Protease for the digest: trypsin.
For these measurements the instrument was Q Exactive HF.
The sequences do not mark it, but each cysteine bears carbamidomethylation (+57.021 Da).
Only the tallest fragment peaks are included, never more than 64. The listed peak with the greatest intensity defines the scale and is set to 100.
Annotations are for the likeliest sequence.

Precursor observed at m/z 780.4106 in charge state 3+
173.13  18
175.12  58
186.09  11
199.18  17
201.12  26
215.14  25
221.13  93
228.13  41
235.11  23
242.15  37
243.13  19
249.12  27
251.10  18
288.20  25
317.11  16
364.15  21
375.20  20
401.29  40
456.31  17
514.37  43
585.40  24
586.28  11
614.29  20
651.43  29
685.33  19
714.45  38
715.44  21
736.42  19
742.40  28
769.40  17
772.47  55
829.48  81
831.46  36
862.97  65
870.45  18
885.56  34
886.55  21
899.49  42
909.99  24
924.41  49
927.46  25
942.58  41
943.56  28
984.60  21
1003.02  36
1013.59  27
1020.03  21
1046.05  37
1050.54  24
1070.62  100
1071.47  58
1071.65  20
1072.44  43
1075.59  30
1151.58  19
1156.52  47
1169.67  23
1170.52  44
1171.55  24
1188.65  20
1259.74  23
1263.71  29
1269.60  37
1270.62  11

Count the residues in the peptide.
Residue count: 22.

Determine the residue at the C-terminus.
It is arginine (R).

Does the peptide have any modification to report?
No.

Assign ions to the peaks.
- 175.12: y1 +R
- 288.20: y2 +L
- 401.29: y3 +L
- 514.37: y4 +I
- 585.40: y5 +A
- 714.45: y6 +E
- 829.48: y7 +D
- 942.58: y8 +L
- 1013.59: y9 +A
- 1070.62: y10 +G
- 1169.67: y11 +V
- 924.41: b9
- 1071.47: b10 +F
- 1170.52: b11 +V
- 1269.60: b12 +V
- 1075.59: y20-NH3++
- 228.13: internal VGA
- 242.15: internal GAL

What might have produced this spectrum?
GDSELHDAVFVVGALDEAILLR
Confidence: very strong, 99%

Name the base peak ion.
m/z 1070.62 is identified as y10, representing the last 10 residues (GALDEAILLR), charge 1+.

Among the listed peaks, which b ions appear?
b9, b10, b11 and b12.